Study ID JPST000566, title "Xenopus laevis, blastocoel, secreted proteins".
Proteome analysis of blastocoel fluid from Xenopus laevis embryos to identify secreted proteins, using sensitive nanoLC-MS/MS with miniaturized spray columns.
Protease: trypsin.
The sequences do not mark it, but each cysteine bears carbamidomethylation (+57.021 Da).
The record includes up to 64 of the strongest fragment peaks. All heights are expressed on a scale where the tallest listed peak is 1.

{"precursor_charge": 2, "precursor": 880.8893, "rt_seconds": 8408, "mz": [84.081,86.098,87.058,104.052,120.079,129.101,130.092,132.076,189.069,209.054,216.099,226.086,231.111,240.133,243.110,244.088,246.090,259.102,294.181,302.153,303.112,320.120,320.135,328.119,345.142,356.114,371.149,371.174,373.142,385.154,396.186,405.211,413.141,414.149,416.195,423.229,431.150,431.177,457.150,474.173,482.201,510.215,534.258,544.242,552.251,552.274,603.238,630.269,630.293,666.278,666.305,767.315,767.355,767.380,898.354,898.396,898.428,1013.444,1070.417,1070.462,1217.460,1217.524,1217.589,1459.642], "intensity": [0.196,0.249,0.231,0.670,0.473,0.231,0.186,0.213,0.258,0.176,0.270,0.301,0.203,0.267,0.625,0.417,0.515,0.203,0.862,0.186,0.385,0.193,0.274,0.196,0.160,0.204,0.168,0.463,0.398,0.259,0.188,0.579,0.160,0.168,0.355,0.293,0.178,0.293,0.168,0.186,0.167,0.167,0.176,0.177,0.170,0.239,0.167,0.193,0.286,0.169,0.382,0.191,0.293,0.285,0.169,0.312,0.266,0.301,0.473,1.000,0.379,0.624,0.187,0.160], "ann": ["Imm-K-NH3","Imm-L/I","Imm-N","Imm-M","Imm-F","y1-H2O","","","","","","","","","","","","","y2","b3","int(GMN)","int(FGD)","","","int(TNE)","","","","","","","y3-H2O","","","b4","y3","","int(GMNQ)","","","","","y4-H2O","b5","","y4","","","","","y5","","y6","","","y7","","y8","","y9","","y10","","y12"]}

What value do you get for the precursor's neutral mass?
It comes to 1759.764 Da, via (m/z − 1.00728) × 2.

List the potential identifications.
LGMNQFGDMTNEEFK - 99%